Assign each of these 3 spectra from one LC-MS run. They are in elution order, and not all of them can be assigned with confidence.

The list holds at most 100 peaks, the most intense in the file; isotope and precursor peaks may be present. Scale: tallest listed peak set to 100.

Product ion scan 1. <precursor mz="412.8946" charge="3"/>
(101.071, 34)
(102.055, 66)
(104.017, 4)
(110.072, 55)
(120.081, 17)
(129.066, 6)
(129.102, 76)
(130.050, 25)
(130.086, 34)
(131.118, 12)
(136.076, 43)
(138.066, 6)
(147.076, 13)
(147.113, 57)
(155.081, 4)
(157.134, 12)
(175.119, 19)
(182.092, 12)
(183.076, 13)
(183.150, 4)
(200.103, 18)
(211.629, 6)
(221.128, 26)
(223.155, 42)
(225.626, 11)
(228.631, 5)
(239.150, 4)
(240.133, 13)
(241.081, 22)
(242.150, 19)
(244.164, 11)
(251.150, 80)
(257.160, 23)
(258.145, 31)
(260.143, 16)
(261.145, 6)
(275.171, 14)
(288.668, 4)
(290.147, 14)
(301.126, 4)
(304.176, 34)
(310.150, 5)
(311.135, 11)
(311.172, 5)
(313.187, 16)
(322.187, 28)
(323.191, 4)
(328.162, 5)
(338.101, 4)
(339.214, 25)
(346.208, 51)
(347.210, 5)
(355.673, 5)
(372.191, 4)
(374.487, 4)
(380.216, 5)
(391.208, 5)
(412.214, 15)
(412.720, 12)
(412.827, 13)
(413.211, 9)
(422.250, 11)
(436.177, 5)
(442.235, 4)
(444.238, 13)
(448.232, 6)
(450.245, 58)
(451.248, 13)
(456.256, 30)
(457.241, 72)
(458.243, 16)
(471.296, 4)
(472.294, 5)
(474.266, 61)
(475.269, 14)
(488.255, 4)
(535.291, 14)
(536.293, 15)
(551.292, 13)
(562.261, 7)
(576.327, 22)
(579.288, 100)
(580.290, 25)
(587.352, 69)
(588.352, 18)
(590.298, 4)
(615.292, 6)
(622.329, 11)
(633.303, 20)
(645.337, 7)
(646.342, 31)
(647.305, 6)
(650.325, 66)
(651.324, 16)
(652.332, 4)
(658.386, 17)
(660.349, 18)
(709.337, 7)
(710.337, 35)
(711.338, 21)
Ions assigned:
mz,ion
101.071,immonium Q
102.055,immonium E
110.072,immonium H
129.102,y1-H2O+
130.086,y1-NH3+
147.113,y1+
200.103,int. AQ
223.155,a2+
225.626,b4++
242.150,int. IQ
251.150,b2+
257.160,y2-H2O+
258.145,y2-NH3+
275.171,y2+
290.147,b5++
304.176,b3-H2O+
313.187,int. IAQ
322.187,b3+
323.191,b3+ M+1
328.162,int. QAQ
346.208,y3+
347.210,y3+ M+1
422.250,a4+
450.245,b4+
451.248,b4+ M+1
456.256,y4-H2O+
457.241,y4-NH3+
458.243,y4-NH3+ M+1
474.266,y4+
475.269,y4+ M+1
551.292,a5+
562.261,b5-NH3+
579.288,b5+
580.290,b5+ M+1
587.352,y5+
588.352,y5+ M+1
622.329,a6+
633.303,b6-NH3+
650.325,b6+
651.324,b6+ M+1
652.332,b6+ M+2
658.386,y6+
Putative peptide: HIAQEAIQAQK (confidence 0.99)
Mass error: -0.2 ppm
Neutral mass: 1235.662 Da
Order taken from the database: H1-I2

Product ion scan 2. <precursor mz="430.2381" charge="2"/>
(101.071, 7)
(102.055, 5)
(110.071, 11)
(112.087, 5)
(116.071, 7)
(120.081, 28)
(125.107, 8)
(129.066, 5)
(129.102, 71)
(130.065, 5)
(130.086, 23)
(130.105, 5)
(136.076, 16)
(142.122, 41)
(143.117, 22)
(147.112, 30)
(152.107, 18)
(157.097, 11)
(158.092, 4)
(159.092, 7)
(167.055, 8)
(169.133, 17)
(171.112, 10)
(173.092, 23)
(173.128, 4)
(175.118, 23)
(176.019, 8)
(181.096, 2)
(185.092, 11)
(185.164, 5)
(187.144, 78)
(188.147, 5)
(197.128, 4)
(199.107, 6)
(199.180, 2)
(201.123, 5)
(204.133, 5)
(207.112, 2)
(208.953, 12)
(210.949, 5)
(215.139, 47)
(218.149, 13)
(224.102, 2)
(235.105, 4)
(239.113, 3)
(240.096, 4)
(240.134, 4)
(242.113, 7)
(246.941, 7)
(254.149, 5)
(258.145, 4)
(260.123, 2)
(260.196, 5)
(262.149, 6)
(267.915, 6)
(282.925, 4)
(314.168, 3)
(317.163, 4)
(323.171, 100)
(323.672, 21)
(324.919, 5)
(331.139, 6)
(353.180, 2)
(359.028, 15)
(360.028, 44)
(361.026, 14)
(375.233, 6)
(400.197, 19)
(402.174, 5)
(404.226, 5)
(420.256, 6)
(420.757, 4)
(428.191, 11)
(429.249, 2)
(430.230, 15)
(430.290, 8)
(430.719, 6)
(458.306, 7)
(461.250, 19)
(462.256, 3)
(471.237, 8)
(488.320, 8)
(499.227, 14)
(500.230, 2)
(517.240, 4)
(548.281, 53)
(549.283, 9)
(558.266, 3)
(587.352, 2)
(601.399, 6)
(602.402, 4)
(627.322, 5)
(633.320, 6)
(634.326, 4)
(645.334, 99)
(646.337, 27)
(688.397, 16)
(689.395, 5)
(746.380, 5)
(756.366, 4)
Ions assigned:
mz,ion
129.102,y1-H2O+
130.086,y1-NH3+
130.105,y1-H2O+ M+1
147.112,y1+
157.097,int. PS-CO
159.092,immonium W
171.112,int. TP-CO
181.096,int. TP-H2O
185.092,int. PS
187.144,a2+
188.147,a2+ M+1
197.128,b2-H2O+
199.107,int. TP
201.123,y2-NH3+
215.139,b2+
218.149,y2+
224.102,int. PSG-H2O
242.113,int. PSG
314.168,y6-H2O++
323.171,y6++
323.672,y6++ M+1
331.139,int. SGW
402.174,int. SGWA
404.226,y3+
428.191,int. PSGW
461.250,y4+
462.256,y4+ M+1
499.227,int. PSGWA
500.230,int. PSGWA M+1
548.281,y5+
549.283,y5+ M+1
627.322,y6-H2O+
645.334,y6+
646.337,y6+ M+1
746.380,y7+
Putative peptide: LTPSGWAK (confidence 0.99)
Mass error: +2.0 ppm
Neutral mass: 858.462 Da
Order taken from the database: none

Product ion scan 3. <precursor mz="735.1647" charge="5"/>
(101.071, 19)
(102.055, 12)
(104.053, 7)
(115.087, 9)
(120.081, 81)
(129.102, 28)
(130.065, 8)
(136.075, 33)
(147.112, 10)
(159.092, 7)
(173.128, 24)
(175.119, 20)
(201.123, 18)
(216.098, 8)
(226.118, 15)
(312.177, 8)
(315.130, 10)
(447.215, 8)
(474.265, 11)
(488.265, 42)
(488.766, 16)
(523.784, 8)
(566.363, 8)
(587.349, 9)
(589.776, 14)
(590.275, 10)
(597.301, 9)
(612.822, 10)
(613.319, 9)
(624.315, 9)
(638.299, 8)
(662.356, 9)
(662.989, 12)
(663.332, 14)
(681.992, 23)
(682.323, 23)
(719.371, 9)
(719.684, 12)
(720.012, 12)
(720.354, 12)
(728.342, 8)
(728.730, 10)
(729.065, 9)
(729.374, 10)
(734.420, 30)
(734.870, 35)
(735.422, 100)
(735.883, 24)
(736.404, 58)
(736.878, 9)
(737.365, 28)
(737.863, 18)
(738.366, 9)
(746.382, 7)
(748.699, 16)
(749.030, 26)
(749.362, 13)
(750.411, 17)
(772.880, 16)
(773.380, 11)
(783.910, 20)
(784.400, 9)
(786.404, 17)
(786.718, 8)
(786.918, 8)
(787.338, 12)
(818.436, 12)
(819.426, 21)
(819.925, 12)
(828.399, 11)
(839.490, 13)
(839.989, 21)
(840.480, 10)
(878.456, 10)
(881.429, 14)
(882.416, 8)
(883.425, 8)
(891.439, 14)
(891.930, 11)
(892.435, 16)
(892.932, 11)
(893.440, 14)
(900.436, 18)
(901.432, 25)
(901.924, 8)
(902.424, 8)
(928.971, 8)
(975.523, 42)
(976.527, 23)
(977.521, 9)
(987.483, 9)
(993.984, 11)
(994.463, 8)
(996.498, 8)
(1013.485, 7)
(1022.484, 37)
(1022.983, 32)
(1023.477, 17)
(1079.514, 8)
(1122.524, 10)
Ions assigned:
mz,ion
101.071,immonium Q
102.055,immonium E
173.128,a2+
175.119,y1+
201.123,b2+
312.177,y2+
315.130,int. GQE
597.301,y5+
624.315,y10++
662.989,y17+++
681.992,y18+++
682.323,y18+++ M+1
719.684,y19+++
720.012,y19+++ M+1
737.365,y12++
737.863,y12++ M+1
738.366,y12++ M+2
748.699,y20+++
749.030,y20+++ M+1
749.362,int. PEHKQE
772.880,y13++
773.380,y13++ M+1
786.404,y21+++
787.338,b7+
828.399,y14-NH3++
882.416,b8-H2O+
883.425,b8-H2O+ M+1
892.435,y15-H2O++
892.932,y15-H2O++ M+1
893.440,y15-H2O++ M+2
900.436,b8+
901.432,y15++
993.984,y17++
996.498,b9-NH3+
1013.485,y18-H2O++
1022.484,y18++
1022.983,y18++ M+1
1023.477,y18++ M+2
1122.524,y20++
Putative peptide: LSNN(deam)VEELLQSSLSLGGQEQAPEHKQEQGVEHR (confidence 0.50); or LSN(deam)NVEELLQSSLSLGGQEQAPEHKQEQGVEHR (confidence 0.45)
Neutral mass: 3670.787 Da

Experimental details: Biological source: Homo sapiens. Sample details: material: ejaculated spermatozoa. enzyme=trypsin. Fragmentation technique: HCD.